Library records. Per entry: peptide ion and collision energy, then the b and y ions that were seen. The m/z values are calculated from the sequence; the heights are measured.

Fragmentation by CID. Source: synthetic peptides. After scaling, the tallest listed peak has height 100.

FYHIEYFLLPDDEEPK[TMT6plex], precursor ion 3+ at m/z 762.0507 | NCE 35
237.168; I=3 [y_2²⁺]
301.689; I=7 [y_3²⁺]
311.139; I=1 [b_2]
345.666; I=1 [b_5²⁺]
376.276; I=51 [y_1]
423.724; I=2 [y_5²⁺]
448.198; I=1 [b_3]
473.328; I=100 [y_2]
481.237; I=1 [y_6²⁺]
500.732; I=1 [b_7²⁺]
529.764; I=93 [y_7²⁺]
557.274; I=9 [b_8²⁺]
561.282; I=4 [b_4]
586.306; I=55 [y_8²⁺]
602.371; I=20 [y_3]
613.816; I=14 [b_9²⁺]
642.848; I=5 [y_9²⁺]
662.342; I=3 [b_10²⁺]
690.325; I=6 [b_5]
716.382; I=8 [y_10²⁺]
719.856; I=7 [b_11²⁺]
731.414; I=14 [y_4]
777.369; I=5 [b_12²⁺]
797.914; I=4 [y_11²⁺]
841.891; I=9 [b_13²⁺]
846.441; I=6 [y_5]
853.388; I=7 [b_6]
862.435; I=2 [y_12²⁺]
906.412; I=85 [b_14²⁺]
918.977; I=4 [y_13²⁺]
954.938; I=6 [b_15²⁺]
961.468; I=5 [y_6]
987.507; I=2 [y_14²⁺]
1000.456; I=7 [b_7]
1058.520; I=23 [y_7]
1069.038; I=2 [y_15²⁺]
1113.540; I=24 [b_8]
1171.604; I=1 [y_8]
1226.625; I=66 [b_9]

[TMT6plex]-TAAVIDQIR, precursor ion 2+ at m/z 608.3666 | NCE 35
175.119; I=4 [y_1]
288.203; I=3 [y_2]
331.218; I=11 [b_1]
402.255; I=10 [b_2]
416.262; I=84 [y_3]
473.292; I=20 [b_3]
531.289; I=5 [y_4]
572.361; I=42 [b_4]
644.373; I=9 [y_5]
685.445; I=25 [b_5]
743.441; I=10 [y_6]
800.472; I=100 [b_6]
814.478; I=13 [y_7]
885.515; I=21 [y_8]
928.530; I=23 [b_7]
1041.614; I=10 [b_8]

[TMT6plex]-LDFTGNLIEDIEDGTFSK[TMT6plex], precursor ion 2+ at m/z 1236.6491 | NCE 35
458.281; I=17 [b_2]
463.308; I=3 [y_2]
605.350; I=13 [b_3]
610.376; I=5 [y_3]
706.397; I=7 [b_4]
711.424; I=6 [y_4]
741.880; I=3 [y_11²⁺]
763.419; I=5 [b_5]
768.445; I=100 [y_5]
877.462; I=17 [b_6]
883.472; I=18 [y_6]
990.546; I=23 [b_7]
1008.012; I=1 [y_16²⁺]
1012.515; I=13 [y_7]
1103.630; I=29 [b_8]
1125.599; I=53 [y_8]
1240.626; I=2 [y_9]
1347.699; I=45 [b_10]
1369.668; I=36 [y_10]
1460.783; I=14 [b_11]
1482.753; I=13 [y_11]
1589.826; I=11 [b_12]
1595.837; I=7 [y_12]
1704.853; I=63 [b_13]
1766.901; I=14 [y_14]
1862.922; I=5 [b_15]
1867.949; I=3 [y_15]

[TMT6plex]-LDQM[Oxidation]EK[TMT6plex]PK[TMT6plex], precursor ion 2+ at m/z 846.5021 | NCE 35
343.254; I=3 [b_1]
376.276; I=10 [y_1]
473.328; I=100 [y_2]
586.340; I=2 [b_3]
658.868; I=3 [b_7²⁺]
733.375; I=4 [b_4]
830.586; I=3 [y_3]
959.629; I=1 [y_4]
1219.676; I=73 [b_6]
1316.728; I=2 [b_7]

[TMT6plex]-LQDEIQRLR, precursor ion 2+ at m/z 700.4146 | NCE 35
288.203; I=4 [y_2]
343.254; I=7 [b_1]
444.304; I=3 [y_3]
471.313; I=6 [b_2]
529.291; I=5 [y_8²⁺]
556.817; I=6 [b_7²⁺]
572.363; I=1 [y_4]
586.340; I=100 [b_3]
613.359; I=23 [b_8²⁺]
685.447; I=15 [y_5]
715.382; I=12 [b_4]
814.489; I=60 [y_6]
828.466; I=3 [b_5]
929.516; I=4 [y_7]
956.525; I=4 [b_6]
1057.575; I=2 [y_8]
1112.626; I=5 [b_7]
1225.710; I=13 [b_8]

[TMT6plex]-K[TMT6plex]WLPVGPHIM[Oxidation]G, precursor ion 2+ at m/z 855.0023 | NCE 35
570.270; I=4 [y_5]
587.428; I=4 [b_1]
627.292; I=5 [y_6]
687.427; I=32 [b_8²⁺]
743.969; I=24 [b_9²⁺]
773.507; I=5 [b_2]
817.486; I=14 [b_10²⁺]
823.413; I=100 [y_8]
886.591; I=13 [b_3]
936.497; I=1 [y_9]
1082.713; I=10 [b_5]
1122.576; I=1 [y_10]
1139.734; I=6 [b_6]

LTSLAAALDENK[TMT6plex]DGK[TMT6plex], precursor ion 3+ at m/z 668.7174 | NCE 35
215.139; I=1 [b_2]
302.171; I=3 [b_3]
376.276; I=15 [y_1]
415.255; I=4 [b_4]
433.297; I=21 [y_2]
453.295; I=13 [y_4²⁺]
486.292; I=9 [b_5]
510.316; I=24 [y_5²⁺]
548.324; I=45 [y_3]
557.329; I=13 [b_6]
574.837; I=30 [y_6²⁺]
628.366; I=96 [b_7]
632.351; I=84 [y_7²⁺]
688.893; I=100 [y_8²⁺]
724.411; I=87 [y_9²⁺]
728.914; I=85 [b_12²⁺]
741.451; I=15 [b_8]
759.930; I=81 [y_10²⁺]
786.428; I=32 [b_13²⁺]
795.449; I=55 [y_11²⁺]
814.938; I=11 [b_14²⁺]
851.991; I=8 [y_12²⁺]
856.477; I=7 [b_9]
895.507; I=22 [y_13²⁺]
905.582; I=3 [y_4]
946.030; I=1 [y_14²⁺]
985.520; I=4 [b_10]
1019.625; I=1 [y_5]
1099.563; I=4 [b_11]

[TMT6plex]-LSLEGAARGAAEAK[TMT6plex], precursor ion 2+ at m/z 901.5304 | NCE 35
343.254; I=8 [b_1]
376.276; I=20 [y_1]
430.286; I=9 [b_2]
447.313; I=28 [y_2]
501.798; I=1 [y_8²⁺]
514.309; I=2 [b_8²⁺]
537.317; I=1 [y_9²⁺]
543.370; I=9 [b_3]
565.828; I=37 [y_10²⁺]
576.355; I=7 [y_3]
578.338; I=1 [b_10²⁺]
613.856; I=2 [b_11²⁺]
630.349; I=4 [y_11²⁺]
647.393; I=9 [y_4]
672.413; I=29 [b_4]
678.378; I=18 [b_12²⁺]
686.891; I=5 [y_12²⁺]
713.896; I=4 [b_13²⁺]
718.430; I=19 [y_5]
729.434; I=9 [b_5]
730.407; I=10 [y_13²⁺]
775.451; I=28 [y_6]
800.472; I=13 [b_6]
871.509; I=100 [b_7]
931.552; I=13 [y_7]
1002.589; I=6 [y_8]
1027.610; I=16 [b_8]
1073.626; I=3 [y_9]
1084.631; I=1 [b_9]
1130.648; I=37 [y_10]
1155.668; I=4 [b_10]
1226.705; I=7 [b_11]
1259.691; I=11 [y_11]
1355.748; I=28 [b_12]
1372.775; I=7 [y_12]
1426.785; I=11 [b_13]
1459.807; I=13 [y_13]

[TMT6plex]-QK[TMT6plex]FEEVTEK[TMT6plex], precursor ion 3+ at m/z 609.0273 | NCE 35
358.229; I=8 [b_1]
376.276; I=17 [y_1]
417.742; I=4 [y_5²⁺]
431.781; I=5 [b_3²⁺]
482.263; I=5 [y_6²⁺]
496.302; I=22 [b_4²⁺]
505.318; I=8 [y_2]
560.824; I=41 [b_5²⁺]
660.882; I=9 [b_7²⁺]
705.434; I=13 [y_4]
715.487; I=1 [b_2]
725.403; I=13 [b_8²⁺]
734.427; I=11 [y_8²⁺]
834.477; I=100 [y_5]
963.520; I=4 [y_6]
991.598; I=1 [b_4]
1110.588; I=2 [y_7]
1120.640; I=1 [b_5]
1219.709; I=1 [b_6]

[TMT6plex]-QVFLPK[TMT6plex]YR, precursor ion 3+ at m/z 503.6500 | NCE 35
175.119; I=16 [y_1]
338.182; I=5 [y_2]
348.224; I=2 [y_3²⁺]
358.229; I=20 [b_1]
396.750; I=33 [y_4²⁺]
453.292; I=12 [y_5²⁺]
457.297; I=36 [b_2]
526.826; I=19 [y_6²⁺]
576.361; I=50 [y_7²⁺]
586.384; I=53 [b_6²⁺]
604.366; I=50 [b_3]
667.915; I=100 [b_7²⁺]
695.440; I=2 [y_3]
717.450; I=25 [b_4]
792.493; I=18 [y_4]
814.502; I=1 [b_5]
905.577; I=2 [y_5]
1052.645; I=3 [y_6]
1151.714; I=4 [y_7]

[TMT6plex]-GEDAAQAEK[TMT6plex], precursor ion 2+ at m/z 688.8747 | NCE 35
287.192; I=2 [b_1]
376.276; I=40 [y_1]
416.234; I=15 [b_2]
505.318; I=17 [y_2]
531.261; I=100 [b_3]
576.355; I=10 [y_3]
602.298; I=12 [b_4]
673.335; I=15 [b_5]
704.414; I=8 [y_4]
775.451; I=17 [y_5]
801.394; I=17 [b_6]
846.488; I=87 [y_6]
872.431; I=13 [b_7]
961.515; I=12 [y_7]
1001.474; I=15 [b_8]

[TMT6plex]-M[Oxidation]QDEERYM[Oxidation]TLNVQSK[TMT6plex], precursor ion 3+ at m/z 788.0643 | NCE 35
591.366; I=25 [y_3]
620.291; I=25 [b_3]
749.334; I=25 [b_4]
807.430; I=25 [y_11²⁺]
871.951; I=100 [y_12²⁺]